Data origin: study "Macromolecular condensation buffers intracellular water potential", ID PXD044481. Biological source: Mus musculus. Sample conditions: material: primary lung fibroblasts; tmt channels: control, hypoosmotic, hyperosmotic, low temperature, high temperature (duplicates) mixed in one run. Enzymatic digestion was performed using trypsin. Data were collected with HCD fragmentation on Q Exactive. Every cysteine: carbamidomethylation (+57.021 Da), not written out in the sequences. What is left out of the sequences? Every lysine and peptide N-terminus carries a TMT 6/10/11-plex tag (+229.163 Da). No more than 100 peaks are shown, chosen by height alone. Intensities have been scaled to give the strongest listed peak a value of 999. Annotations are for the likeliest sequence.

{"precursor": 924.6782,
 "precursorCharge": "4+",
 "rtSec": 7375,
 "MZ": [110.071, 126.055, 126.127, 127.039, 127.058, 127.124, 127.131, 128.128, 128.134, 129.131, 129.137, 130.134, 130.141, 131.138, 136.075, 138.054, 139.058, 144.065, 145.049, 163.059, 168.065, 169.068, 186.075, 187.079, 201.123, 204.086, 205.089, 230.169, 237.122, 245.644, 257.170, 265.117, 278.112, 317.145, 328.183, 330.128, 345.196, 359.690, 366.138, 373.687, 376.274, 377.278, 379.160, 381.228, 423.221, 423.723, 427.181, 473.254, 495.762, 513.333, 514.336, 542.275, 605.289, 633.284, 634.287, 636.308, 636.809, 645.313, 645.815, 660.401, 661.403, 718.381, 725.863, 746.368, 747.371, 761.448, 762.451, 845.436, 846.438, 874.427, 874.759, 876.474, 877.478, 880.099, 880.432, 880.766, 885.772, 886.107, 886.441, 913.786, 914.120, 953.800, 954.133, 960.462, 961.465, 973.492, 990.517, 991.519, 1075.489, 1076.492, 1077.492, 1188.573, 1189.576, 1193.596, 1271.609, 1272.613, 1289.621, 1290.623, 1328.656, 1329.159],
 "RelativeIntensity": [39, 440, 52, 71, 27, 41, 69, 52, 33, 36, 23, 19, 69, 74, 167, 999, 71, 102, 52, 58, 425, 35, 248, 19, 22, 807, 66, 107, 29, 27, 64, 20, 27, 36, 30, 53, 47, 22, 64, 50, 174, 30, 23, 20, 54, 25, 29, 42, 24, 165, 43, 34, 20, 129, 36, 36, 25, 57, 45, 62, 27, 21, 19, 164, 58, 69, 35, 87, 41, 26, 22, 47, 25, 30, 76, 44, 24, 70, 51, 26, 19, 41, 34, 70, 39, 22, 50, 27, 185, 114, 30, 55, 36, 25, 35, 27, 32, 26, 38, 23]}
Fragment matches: -
Potential peptides: not identified